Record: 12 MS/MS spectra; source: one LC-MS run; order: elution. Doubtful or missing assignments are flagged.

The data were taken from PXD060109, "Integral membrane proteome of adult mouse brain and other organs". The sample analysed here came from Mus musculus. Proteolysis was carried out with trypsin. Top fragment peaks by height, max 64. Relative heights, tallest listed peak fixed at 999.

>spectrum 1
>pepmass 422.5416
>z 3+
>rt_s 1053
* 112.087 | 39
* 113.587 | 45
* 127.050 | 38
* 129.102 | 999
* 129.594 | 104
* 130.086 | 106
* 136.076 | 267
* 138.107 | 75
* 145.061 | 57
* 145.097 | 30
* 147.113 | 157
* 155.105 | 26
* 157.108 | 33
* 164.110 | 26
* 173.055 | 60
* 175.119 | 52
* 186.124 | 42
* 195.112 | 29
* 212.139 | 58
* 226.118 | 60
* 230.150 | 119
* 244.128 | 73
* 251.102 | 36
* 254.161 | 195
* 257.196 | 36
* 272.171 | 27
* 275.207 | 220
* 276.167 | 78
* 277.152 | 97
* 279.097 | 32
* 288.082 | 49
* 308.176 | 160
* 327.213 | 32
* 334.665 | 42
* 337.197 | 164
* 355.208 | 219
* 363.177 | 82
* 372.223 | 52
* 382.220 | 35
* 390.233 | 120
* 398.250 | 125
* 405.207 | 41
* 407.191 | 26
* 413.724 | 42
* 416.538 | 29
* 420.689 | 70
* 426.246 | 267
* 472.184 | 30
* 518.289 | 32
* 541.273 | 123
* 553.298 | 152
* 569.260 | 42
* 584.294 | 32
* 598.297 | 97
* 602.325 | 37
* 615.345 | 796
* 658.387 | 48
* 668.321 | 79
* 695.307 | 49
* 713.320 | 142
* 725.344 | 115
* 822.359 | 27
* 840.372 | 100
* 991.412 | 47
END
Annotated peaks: y1 +K at 147.113 | y2 +K at 275.207 | y2²⁺ at 138.107 | y3 +D at 390.233 | y4 +Y at 553.298 | y4²⁺ at 277.152 | y5 +D at 668.321 | y5²⁺ at 334.665 | y6 +G at 725.344 | y6²⁺ at 363.177 | y7 +N[+0.9840] at 840.372 | y7²⁺ at 420.689 | b2 +RP at 254.161 | b3 +T at 355.208 | b4 +A at 426.246 | b5 +N[+0.9840] at 541.273 | b6 +G at 598.297 | b7 +D at 713.320 | b9 +YD at 991.412 | y1-H2O at 129.102 | y1-NH3 at 130.086 | y2-H2O at 257.196 | y2-NH3²⁺ at 129.594 | y3-H2O at 372.223 | y7-H2O at 822.359 | b3-H2O at 337.197 | b7-H2O at 695.307 | a3 at 327.213 | a4 at 398.250 | p-H2O³⁺ at 416.538 | internal N[+0.9840]G-CO at 145.061 | internal N[+0.9840]G at 173.055 | internal DK at 244.128 | internal DY-CO at 251.102 | internal DY at 279.097 | internal N[+0.9840]GD at 288.082 | internal YDK at 407.191 | imm R-NH3 at 112.087 | imm Y at 136.076
Top candidate: RPTAN[+0.9840]GDYDKK - 0.99

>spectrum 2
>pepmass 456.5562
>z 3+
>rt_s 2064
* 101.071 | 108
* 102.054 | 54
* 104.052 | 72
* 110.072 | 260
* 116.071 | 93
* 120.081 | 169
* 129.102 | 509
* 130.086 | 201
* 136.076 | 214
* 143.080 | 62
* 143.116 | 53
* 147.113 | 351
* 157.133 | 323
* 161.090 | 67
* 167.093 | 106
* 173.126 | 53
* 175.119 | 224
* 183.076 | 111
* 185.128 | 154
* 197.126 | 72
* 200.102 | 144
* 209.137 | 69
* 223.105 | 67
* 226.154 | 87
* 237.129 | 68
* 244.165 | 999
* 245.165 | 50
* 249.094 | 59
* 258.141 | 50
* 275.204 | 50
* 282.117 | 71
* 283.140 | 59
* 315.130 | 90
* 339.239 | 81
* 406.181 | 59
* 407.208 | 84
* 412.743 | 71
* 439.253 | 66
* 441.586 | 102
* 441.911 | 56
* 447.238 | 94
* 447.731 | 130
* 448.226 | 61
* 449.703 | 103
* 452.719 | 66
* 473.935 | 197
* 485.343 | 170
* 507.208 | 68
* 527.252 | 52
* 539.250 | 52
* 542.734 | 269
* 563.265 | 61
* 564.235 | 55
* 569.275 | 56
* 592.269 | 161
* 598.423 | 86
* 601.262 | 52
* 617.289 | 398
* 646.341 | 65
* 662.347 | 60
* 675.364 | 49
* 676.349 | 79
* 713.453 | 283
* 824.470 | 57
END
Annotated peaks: y1 +R at 175.119 | y5 at 617.289 | y6²⁺ +H[+57.0215] at 406.181 | y7²⁺ +S at 449.703 | y8²⁺ +D at 507.208 | y9²⁺ +A at 542.734 | y10²⁺ +V at 592.269 | b2 +AL at 185.128 | a2 at 157.133 | imm E at 102.054 | imm H at 110.072
Top candidate: ALVADSH[+57.0215]PESER - 0.90

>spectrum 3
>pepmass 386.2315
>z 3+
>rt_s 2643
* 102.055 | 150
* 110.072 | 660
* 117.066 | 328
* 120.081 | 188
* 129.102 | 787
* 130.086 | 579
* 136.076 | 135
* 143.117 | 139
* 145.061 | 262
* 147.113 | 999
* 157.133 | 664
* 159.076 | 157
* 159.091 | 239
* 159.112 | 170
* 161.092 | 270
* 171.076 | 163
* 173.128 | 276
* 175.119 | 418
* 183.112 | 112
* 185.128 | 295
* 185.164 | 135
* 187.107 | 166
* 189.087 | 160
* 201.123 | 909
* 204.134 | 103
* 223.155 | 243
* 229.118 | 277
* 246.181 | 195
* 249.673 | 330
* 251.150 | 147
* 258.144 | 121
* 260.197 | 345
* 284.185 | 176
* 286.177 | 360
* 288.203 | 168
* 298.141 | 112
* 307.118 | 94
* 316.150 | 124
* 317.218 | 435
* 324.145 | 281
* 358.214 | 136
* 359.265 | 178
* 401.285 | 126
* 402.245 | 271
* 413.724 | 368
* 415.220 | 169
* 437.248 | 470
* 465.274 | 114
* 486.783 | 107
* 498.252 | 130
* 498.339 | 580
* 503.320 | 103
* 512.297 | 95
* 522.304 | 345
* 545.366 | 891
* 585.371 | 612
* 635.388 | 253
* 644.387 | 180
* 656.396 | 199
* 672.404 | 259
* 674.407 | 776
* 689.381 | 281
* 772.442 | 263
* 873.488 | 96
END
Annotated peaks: y1 +R at 175.119 | y4 +GIG at 402.245 | y6 +GK[+57.0215] at 644.387 | y7²⁺ +A at 358.214 | y8 +G at 772.442 | y9 +T at 873.488 | y9²⁺ at 437.248 | y10²⁺ +V at 486.783 | b2 +AL at 185.128 | a2 at 157.133
Top candidate: ALVTGAGK[+57.0215]GIGR - 0.70

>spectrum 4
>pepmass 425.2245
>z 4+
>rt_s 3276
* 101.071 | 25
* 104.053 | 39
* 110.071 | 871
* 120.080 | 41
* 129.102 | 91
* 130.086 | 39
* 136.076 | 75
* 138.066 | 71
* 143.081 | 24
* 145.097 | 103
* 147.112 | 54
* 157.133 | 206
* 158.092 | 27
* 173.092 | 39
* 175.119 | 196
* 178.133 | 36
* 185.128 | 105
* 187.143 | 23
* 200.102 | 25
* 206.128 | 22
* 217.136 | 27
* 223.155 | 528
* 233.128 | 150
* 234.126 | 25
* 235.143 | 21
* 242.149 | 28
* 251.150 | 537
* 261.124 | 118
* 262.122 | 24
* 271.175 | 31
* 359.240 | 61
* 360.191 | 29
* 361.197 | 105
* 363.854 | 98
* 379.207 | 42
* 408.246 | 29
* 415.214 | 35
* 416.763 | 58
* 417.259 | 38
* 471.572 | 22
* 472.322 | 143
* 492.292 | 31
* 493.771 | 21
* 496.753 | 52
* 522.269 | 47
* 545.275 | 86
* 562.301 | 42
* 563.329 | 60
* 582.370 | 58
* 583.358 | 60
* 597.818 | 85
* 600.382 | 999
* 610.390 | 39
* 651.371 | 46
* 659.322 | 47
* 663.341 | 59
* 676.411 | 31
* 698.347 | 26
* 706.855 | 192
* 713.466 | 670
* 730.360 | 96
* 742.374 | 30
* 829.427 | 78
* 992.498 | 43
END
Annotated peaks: y1 +R at 175.119 | y7²⁺ at 493.771 | y8²⁺ +H at 562.301 | y9²⁺ +A at 597.818 | y10²⁺ +M at 663.341 | y11²⁺ +S at 706.855 | y11³⁺ at 471.572 | y12²⁺ +A at 742.374 | y1-NH3 at 158.092 | y2-NH3 at 271.175 | y11-NH3²⁺ at 698.347 | a2 at 187.143 | imm M at 104.053 | imm H at 110.071
Top candidate: ITASMAHNRE[+57.0215]ELLR - 0.25; else ITASMAHNREE[+57.0215]LLR - 0.25; else ITASMAH[+57.0215]NREELLR - 0.25
Localization is not certain.

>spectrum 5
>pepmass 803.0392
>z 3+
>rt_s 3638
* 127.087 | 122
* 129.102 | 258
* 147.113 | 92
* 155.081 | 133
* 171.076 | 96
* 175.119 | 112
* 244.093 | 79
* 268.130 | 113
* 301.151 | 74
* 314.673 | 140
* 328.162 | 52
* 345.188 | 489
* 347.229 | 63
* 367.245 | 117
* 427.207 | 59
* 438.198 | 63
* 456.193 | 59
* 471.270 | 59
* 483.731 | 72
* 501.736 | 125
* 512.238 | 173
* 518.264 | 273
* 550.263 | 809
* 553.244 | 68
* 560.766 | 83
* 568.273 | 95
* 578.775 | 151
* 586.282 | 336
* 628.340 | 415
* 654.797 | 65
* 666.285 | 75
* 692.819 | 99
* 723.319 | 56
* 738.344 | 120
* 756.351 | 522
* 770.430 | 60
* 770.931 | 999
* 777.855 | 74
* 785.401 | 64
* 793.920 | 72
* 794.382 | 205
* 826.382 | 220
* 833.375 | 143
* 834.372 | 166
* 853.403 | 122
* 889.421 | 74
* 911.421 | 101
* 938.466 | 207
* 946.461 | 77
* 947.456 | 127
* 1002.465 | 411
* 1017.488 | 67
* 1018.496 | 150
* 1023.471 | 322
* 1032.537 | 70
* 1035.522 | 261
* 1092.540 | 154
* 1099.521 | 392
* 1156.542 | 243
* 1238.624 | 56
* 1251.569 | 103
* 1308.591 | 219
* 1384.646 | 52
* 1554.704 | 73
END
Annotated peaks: y1 +R at 175.119 | y3 +P[+15.9949]G at 345.188 | y6 +P[+15.9949]GL at 628.340 | y6²⁺ at 314.673 | y9 +GGM[+15.9949] at 889.421 | y10 +P[+15.9949] at 1002.465 | y10²⁺ at 501.736 | y11 +P at 1099.521 | y11²⁺ at 550.263 | y12 +G at 1156.542 | y12²⁺ at 578.775 | y14 +PM at 1384.646 | y14²⁺ at 692.819 | y16 +P[+15.9949]G at 1554.704 | y16²⁺ at 777.855 | y17²⁺ +P at 826.382 | y19²⁺ +P[+15.9949]G at 911.421 | b6 at 586.282 | b8 +P[+15.9949]G at 756.351 | b9 +P at 853.403 | b9²⁺ at 427.207 | b10²⁺ +P[+15.9949] at 483.731 | b11 +G at 1023.471 | b11²⁺ at 512.238 | b12²⁺ +P at 560.766 | b13 +M at 1251.569 | b14 +G at 1308.591 | b14²⁺ at 654.797 | y3-NH3 at 328.162 | y10-CH4SO at 938.466 | y11-CH4SO at 1035.522 | y11-CH4SO²⁺ at 518.264 | y12-CH4SO at 1092.540 | y17-CH4SO²⁺ at 794.382 | b3-H2O at 268.130 | b6-H2O at 568.273 | b8-H2O at 738.344 | internal GP-CO at 127.087 | internal GP at 155.081 | internal P[+15.9949]G at 171.076 | internal KGD at 301.151 | internal P[+15.9949]GPP[+15.9949]G at 438.198 | internal P[+15.9949]GPMG at 456.193 | internal PP[+15.9949]GPMG at 553.244
Top candidate: DGIKGDP[+15.9949]GPP[+15.9949]GPMGPP[+15.9949]GGM[+15.9949]P[+15.9949]GLP[+15.9949]GR - 0.75

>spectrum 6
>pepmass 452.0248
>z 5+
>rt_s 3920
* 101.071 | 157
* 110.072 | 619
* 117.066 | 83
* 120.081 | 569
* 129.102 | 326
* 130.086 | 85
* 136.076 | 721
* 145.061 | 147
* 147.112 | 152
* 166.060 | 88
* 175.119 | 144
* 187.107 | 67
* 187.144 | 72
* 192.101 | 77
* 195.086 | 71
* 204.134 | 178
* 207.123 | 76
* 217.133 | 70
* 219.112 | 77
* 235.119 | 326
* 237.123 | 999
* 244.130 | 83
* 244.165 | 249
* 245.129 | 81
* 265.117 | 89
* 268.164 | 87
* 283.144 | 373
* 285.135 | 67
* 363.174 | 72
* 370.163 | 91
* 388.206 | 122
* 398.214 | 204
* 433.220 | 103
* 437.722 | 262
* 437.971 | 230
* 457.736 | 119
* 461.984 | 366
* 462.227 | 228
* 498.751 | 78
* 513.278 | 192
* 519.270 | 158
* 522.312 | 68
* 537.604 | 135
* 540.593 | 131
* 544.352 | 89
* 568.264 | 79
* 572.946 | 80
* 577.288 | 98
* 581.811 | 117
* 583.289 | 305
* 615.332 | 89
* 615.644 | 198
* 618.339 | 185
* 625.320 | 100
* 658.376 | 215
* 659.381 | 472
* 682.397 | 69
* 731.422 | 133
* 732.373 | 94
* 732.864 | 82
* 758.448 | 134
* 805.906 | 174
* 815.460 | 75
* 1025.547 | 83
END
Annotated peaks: y1 +K at 147.112 | y2 +G at 204.134 | y4 +GH at 398.214 | y6 +VK[+57.0215] at 682.397 | y10 at 1025.547 | y10²⁺ at 513.278 | y11²⁺ +H at 581.811 | y11³⁺ at 388.206 | y12²⁺ +S at 625.320 | y14²⁺ +DV at 732.373 | y15²⁺ +F at 805.906 | y15³⁺ at 537.604 | y16³⁺ +H at 583.289 | y17³⁺ +P at 615.644 | b2 +TY at 265.117 | y1-H2O at 129.102 | y1-NH3 at 130.086 | y2-NH3 at 187.107 | a2 at 237.123 | internal GS-CO at 117.066 | internal GS at 145.061 | internal HG at 195.086 | internal PH-CO at 207.123 | internal FP-CO at 217.133 | internal PH at 235.119 | internal FP at 245.129 | internal HF at 285.135 | imm Q at 101.071 | imm H at 110.072 | imm F at 120.081 | imm Y at 136.076
Top candidate: TYFPHFDVSHGSAQVK[+57.0215]GHGK - 0.65; else TYFPHFDVSHGSAQVKGH[+57.0215]GK - 0.10
Localization is not certain.

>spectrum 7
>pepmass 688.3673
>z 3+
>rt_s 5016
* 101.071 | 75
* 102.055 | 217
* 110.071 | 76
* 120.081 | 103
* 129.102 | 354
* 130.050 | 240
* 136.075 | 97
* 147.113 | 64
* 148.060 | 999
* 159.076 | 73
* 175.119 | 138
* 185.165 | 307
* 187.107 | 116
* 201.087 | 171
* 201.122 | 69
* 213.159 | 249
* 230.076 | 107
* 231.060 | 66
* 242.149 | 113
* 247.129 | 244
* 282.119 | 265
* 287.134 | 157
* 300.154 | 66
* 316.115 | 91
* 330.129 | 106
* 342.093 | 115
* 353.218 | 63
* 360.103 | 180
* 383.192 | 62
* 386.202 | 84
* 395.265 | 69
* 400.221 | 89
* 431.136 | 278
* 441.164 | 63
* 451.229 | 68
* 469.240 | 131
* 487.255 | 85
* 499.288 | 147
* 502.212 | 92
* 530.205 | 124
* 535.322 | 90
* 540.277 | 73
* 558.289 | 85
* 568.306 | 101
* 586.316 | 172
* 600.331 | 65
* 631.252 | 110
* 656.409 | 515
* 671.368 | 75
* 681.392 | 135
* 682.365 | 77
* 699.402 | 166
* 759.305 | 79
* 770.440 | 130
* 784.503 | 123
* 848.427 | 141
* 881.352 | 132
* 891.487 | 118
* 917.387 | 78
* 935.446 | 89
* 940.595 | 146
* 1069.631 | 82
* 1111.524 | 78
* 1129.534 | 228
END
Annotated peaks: y1 +R at 175.119 | y6 at 656.409 | y7 +K at 784.503 | y9 +GV at 940.595 | y10 +E at 1069.631 | y10²⁺ at 535.322 | y17²⁺ at 891.487 | b2 +SH[+57.0215] at 282.119 | p-H2O³⁺ at 682.365 | imm E at 102.055 | imm H at 110.071
Top candidate: SH[+57.0215]AEDLGNLEGVKPAVLTR - 0.35

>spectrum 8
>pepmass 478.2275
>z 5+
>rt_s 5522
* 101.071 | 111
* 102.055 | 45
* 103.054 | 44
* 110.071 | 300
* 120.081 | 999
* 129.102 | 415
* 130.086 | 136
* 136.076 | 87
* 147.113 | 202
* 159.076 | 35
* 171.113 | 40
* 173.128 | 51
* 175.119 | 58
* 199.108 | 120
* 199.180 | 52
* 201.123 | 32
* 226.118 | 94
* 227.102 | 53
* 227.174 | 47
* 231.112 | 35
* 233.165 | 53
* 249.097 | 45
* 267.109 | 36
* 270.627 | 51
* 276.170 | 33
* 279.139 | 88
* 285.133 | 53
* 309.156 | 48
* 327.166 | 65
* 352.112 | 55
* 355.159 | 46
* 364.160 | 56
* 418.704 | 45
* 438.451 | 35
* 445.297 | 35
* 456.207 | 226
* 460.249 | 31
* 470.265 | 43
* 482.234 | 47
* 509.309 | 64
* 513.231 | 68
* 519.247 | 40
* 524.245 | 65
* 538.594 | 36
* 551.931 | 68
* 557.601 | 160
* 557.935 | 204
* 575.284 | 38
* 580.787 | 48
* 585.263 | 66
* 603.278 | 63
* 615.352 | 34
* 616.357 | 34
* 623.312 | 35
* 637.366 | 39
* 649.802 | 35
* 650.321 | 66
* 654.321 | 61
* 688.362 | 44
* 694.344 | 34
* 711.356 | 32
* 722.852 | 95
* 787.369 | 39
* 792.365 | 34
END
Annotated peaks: y1 +K at 147.113 | y4 +SFK at 509.309 | y8²⁺ at 524.245 | y9²⁺ +L at 580.787 | y10²⁺ +F at 654.321 | y11²⁺ +H at 722.852 | y11³⁺ at 482.234 | y12²⁺ +E at 787.369 | y13³⁺ +P at 557.601 | b2 +TP at 199.108 | b3 +Q at 327.166 | b4 +E at 456.207 | b5 +F at 603.278 | y1-H2O at 129.102 | y1-NH3 at 130.086 | b3-H2O at 309.156 | b5-H2O at 585.263 | a2 at 171.113 | a5 at 575.284 | internal PQ at 226.118 | internal PE at 227.102 | internal EH-H2O at 249.097 | internal EH at 267.109 | internal FK at 276.170 | internal HF at 285.133 | internal PQE at 355.159 | internal PEH at 364.160 | imm Q at 101.071 | imm E at 102.055 | imm H at 110.071 | imm F at 120.081 | y13³⁺ isotope at 557.935
Top candidate: TPQEFNPEHFLDDNH[+57.0215]SFKK - 0.50; else TPQEFNPEHFLDD[+57.0215]NHSFKK - 0.10; else TPQEFNPEHFLD[+57.0215]DNHSFKK - 0.10
Localization is not certain.

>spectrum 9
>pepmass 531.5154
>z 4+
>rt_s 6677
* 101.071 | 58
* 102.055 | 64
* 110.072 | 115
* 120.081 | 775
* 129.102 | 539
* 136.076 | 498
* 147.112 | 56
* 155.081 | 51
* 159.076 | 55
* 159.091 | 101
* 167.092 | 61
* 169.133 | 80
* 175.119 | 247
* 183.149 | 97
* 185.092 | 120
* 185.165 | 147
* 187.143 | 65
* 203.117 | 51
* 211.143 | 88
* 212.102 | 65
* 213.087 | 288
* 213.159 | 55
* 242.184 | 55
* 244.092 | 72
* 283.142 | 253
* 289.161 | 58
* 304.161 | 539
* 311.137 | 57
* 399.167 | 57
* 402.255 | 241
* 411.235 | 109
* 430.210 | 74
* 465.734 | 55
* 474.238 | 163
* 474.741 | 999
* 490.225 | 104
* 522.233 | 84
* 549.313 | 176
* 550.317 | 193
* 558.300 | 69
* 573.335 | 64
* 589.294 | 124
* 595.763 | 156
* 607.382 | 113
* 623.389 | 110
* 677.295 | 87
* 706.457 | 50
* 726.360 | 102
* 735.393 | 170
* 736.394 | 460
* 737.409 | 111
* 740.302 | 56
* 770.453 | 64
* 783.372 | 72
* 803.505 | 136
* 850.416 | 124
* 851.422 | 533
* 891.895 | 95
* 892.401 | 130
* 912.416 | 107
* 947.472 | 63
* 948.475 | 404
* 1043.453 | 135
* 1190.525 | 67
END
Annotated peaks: y1 +R at 175.119 | y2 +E at 304.161 | y4 +AD at 490.225 | y5 +V at 589.294 | y6 +H[+57.0215] at 783.372 | y7 +E at 912.416 | y8 +M at 1043.453 | y8²⁺ at 522.233 | y9 +F at 1190.525 | y9²⁺ at 595.763 | y10²⁺ +Y at 677.295 | y15²⁺ at 891.895 | b2 +VL at 213.159 | b7 at 623.389 | b8 +F at 770.453 | b4-NH3²⁺ at 211.143 | a2 at 185.165 | internal PGG at 212.102 | internal PGGAF at 430.210 | imm E at 102.055 | imm H at 110.072 | imm F at 120.081 | imm Y at 136.076 | y15²⁺ isotope at 892.401
Top candidate: VLKPGGAFYFMEH[+57.0215]VADER - 0.70

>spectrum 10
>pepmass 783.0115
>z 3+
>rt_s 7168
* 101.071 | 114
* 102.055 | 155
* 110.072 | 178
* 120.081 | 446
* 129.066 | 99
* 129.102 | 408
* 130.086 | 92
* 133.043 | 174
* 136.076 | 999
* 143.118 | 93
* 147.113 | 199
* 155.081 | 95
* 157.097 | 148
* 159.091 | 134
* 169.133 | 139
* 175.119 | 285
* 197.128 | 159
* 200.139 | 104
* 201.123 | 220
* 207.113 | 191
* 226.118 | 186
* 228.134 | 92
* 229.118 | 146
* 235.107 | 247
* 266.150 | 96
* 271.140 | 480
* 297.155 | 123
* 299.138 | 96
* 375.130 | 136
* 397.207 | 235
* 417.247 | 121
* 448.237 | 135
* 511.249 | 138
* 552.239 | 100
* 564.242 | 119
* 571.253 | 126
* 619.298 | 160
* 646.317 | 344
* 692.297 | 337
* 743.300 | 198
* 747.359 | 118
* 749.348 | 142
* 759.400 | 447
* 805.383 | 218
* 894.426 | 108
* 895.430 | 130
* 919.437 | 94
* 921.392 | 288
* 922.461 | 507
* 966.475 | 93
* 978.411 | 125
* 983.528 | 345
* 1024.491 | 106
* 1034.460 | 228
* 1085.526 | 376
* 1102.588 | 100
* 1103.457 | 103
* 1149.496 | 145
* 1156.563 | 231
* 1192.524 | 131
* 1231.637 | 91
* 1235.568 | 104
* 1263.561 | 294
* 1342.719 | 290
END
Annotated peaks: y1 +K at 147.113 | y4 +ATE at 448.237 | y6 +WD at 749.348 | y8 +GD at 921.392 | y9 +L at 1034.460 | y10 +D at 1149.496 | b6 at 743.300 | y1-H2O at 129.102 | y1-NH3 at 130.086 | imm E at 102.055 | imm C(cam) at 133.043 | imm W at 159.091
Top candidate: [+57.0215]-EC[+57.0215]PGIEPVC[+57.0215]VDLGDWDATEK - 0.25; else EC[+57.0215]PGIE[+57.0215]PVC[+57.0215]VDLGDWDATEK - 0.10; else E[+57.0215]C[+57.0215]PGIEPVC[+57.0215]VDLGDWDATEK - 0.05
Localization is not certain.

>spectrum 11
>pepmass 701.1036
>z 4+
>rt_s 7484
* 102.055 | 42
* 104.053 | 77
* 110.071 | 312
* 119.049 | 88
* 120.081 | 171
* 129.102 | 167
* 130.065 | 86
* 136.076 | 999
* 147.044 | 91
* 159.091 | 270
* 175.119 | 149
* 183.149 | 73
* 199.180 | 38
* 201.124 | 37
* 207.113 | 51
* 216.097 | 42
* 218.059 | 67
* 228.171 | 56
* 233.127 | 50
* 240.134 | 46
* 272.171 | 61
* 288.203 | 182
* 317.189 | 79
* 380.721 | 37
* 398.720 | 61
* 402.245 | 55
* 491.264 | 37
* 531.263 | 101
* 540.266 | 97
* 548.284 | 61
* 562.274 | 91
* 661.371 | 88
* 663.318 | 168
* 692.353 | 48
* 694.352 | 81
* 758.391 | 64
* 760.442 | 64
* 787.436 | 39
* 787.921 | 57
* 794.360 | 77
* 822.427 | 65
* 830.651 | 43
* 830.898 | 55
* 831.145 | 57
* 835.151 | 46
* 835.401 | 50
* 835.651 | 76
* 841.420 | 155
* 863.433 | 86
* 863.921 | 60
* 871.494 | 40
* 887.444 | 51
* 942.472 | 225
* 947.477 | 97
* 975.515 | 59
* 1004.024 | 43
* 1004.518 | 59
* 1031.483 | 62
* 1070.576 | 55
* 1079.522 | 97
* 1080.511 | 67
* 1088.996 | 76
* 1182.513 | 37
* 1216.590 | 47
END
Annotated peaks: y1 +R at 175.119 | y3 +IN at 402.245 | y4 +C[+57.0215] at 562.274 | y5 +T at 663.318 | y6 +M at 794.360 | b16²⁺ at 863.433 | b18²⁺ +PA at 947.477 | b19²⁺ +L at 1004.024 | a2 at 207.113 | internal APA at 240.134 | imm E at 102.055 | imm M at 104.053 | imm H at 110.071 | imm Y at 136.076 | imm W at 159.091 | b19²⁺ isotope at 1004.518
Top candidate: AYWDGEKEVLVVAHGAPALMTC[+57.0215]INR isolated at M+1 - 0.90

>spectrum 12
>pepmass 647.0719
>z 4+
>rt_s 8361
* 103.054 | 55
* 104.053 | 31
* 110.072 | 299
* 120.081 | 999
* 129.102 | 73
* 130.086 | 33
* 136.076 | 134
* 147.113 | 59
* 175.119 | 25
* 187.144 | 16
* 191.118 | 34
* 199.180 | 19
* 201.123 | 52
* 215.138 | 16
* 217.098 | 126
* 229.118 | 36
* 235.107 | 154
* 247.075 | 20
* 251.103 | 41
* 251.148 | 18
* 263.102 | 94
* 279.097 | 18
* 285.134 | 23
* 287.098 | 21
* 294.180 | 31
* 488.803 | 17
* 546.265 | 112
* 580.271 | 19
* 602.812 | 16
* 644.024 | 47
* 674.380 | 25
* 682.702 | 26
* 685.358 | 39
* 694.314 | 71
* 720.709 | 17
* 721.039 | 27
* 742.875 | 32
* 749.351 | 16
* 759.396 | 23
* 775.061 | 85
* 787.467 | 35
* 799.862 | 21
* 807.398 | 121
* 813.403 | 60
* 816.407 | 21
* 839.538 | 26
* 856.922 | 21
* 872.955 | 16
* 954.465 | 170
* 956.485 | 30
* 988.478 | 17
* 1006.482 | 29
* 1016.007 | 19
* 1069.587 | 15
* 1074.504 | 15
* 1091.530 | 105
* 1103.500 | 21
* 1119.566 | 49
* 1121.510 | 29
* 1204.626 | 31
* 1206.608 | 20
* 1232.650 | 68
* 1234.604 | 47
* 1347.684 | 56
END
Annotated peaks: y1 +K at 147.113 | y2 +F at 294.180 | y4 +D[+57.0215]N at 580.271 | y5 +N at 694.314 | y6 +I at 807.398 | y7 +F at 954.465 | y8 +H at 1091.530 | y8²⁺ at 546.265 | y9²⁺ +I at 602.812 | y15³⁺ at 644.024 | y17³⁺ +DD at 720.709 | y18³⁺ +Y at 775.061 | y19³⁺ +D at 813.403 | b2 +FD at 263.102 | b13²⁺ at 816.407 | y1-H2O at 129.102 | y1-NH3 at 130.086 | y8-NH3 at 1074.504 | a2 at 235.107 | internal LT-CO at 187.144 | internal LT at 215.138 | internal DY-CO at 251.103 | internal IH at 251.148 | internal DY at 279.097 | internal HF at 285.134 | internal ND[+57.0215] at 287.098 | imm H at 110.072 | imm F at 120.081 | imm Y at 136.076 | y17³⁺ isotope at 721.039
Top candidate: FDYDDERLLTIIHFIND[+57.0215]NFK - 0.75